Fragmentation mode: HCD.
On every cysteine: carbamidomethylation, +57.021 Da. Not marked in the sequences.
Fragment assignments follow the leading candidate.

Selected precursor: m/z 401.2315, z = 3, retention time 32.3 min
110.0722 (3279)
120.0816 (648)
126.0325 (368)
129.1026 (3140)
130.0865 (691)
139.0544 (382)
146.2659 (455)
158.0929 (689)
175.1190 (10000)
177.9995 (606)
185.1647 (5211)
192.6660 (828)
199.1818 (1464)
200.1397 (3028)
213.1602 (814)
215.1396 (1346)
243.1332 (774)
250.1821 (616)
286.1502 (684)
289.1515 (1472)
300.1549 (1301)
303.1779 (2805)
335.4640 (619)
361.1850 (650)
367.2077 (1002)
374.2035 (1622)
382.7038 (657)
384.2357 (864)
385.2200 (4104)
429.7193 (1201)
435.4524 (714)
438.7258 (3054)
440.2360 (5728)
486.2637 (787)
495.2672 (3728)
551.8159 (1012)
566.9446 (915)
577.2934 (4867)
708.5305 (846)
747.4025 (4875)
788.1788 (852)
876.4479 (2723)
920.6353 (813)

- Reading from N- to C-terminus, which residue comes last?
  That is arginine (R).

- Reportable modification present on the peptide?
  No, nothing to report.

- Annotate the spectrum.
  y(1) +R 175.12
y(2) +Q 303.18
y(3) +H 440.24
y(4) +H 577.29
y(4) 2+ 289.15
y(6) +GL 747.40
y(6) 2+ 374.20
y(7) +E 876.45
y(7) 2+ 438.73
y(8) 2+ +L 495.27
y(9) 2+ +L 551.82
b(2) +VL 213.16
y(1)-NH3 158.09
y(2)-NH3 286.15
y(7)-H2O 2+ 429.72
y(8)-H2O 2+ 486.26
a(2) 185.16
LE-CO internal 215.14
LE internal 243.13
LEG internal 300.15
imm. H 110.07

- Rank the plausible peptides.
  VLLEGLHHQR
Match probability: 0.99

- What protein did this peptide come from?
  Integrin alpha-4 (ITGA4, P13612), residues 962 to 971.

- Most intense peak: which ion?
  Ion y(1) is the peak at m/z 175.1190: the last residue (R), charge 1+.

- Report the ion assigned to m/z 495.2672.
  That peak, m/z 495.2672, is y(8) 2+: the last 8 residues (LEGLHHQR), charge 2+.

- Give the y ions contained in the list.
  y1, y2, y3, y4, y6, y7, y8 and y9.